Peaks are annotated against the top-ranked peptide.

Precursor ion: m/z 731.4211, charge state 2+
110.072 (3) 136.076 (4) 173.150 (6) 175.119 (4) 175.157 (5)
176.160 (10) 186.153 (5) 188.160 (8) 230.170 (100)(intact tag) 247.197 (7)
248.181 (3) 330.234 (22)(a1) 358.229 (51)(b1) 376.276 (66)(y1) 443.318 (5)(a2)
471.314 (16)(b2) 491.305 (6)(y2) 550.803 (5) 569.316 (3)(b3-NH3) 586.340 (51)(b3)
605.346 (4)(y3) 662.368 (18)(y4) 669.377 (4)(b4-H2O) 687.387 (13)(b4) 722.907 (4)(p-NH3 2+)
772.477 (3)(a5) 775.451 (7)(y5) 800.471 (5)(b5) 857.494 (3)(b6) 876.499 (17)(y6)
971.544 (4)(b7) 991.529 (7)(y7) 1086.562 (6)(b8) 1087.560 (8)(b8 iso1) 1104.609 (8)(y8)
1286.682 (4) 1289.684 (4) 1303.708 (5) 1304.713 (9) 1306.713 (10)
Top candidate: [+229.1629]-QLDTLGNDK[+229.1629]
Certainty: 99%
Modified residues: a TMT 6/10/11-plex tag on the N-terminus and a TMT 6/10/11-plex tag on K9
Elemental formula: C57[13C]8H110N14[15N]2O21
Theoretical neutral mass: 1460.8241 Da
Explained intensity: 82%
Bonds covered: 8 of 8
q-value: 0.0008

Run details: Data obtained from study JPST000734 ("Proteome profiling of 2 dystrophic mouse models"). The sample derives from Mus musculus. Sample conditions: strain: C57BL/6 background; material: tibialis anterior muscle; health: mixed: healthy and Duchenne muscular dystrophy models; time: 80 weeks of age; multiplexed genotypes: wild type, mdx, mdx52 (3 mice each); fraction: IEF fraction 30. The protein sample was treated with trypsin for digestion. The measurements used Q Exactive as the mass spectrometer and HCD for fragmentation.